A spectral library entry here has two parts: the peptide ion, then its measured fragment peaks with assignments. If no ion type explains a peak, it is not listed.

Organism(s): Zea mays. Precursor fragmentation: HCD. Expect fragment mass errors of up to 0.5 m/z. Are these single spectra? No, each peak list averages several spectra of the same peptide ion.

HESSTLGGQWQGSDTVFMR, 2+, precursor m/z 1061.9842
```text
175.17	377 y1
239.21	559 a2
249.11	317 b2-H2O
267.13	1000 b2
306.18	305 y2
637.31	369 b6-H2O
653.39	714 y5
654.38	316 y5 isotope
655.42	396 b6
897.54	322 b9
912.56	723 y8
913.61	274 y8 isotope
1040.75	355 y9
1053.27	842 prec-H2O++
1226.64	506 y10
1227.61	269 y10 isotope
1411.74	458 y12
1468.76	813 y13
1469.68	756 y13 isotope
1856.89	377 y17
```
Certainty: very strong

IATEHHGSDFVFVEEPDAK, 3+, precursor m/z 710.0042
```text
397.26	64 b4-H2O
430.33	1000 y4
539.45	89 b10-H2O++
548.47	751 b10++
597.99	380 b11++
662.53	49 b12-H2O++
671.53	214 b12++
688.44	721 y6
857.68	58 y15++
934.54	872 y8
948.51	417 b9
972.67	97 y17++
1008.26	105 y18++
1033.58	118 y9
1095.56	432 b10
1096.55	208 b10 isotope
1194.62	309 b11
1341.68	85 b12
```
Certainty: very strong

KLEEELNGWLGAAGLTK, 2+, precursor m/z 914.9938
```text
130.18	265 y1-NH3
147.21	333 y1
230.16	188 y2-H2O
248.22	616 y2
343.38	191 a3 or y3-H2O
353.24	223 b3-H2O
371.22	275 b3
418.34	608 y4
489.40	488 y5
560.44	212 y6
617.46	1000 y7
618.43	317 y7 isotope
724.53	194 b6-H2O
730.57	567 y8
731.56	251 y8 isotope
742.49	338 b6
973.60	401 y10
1087.66	683 y11
1088.65	469 y11 isotope
1099.64	316 b9
1200.69	328 y12
1201.78	303 y12 isotope
1212.69	228 b10
1329.83	195 y13
1458.88	200 y14
1459.92	202 y14 isotope
1587.90	210 y15
1588.82	211 y15 isotope
```
Certainty: very strong

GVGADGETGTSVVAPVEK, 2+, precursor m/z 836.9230
```text
130.11	117 y1-NH3
147.13	110 y1
157.02	387 b2
214.09	227 b3
375.20	89 y3
472.38	1000 y4
473.32	255 y4 isotope
543.37	531 y5
741.57	168 y7
828.57	241 y8
986.63	270 y10
1273.74	164 y13
1388.74	139 y14
```
Certainty: very strong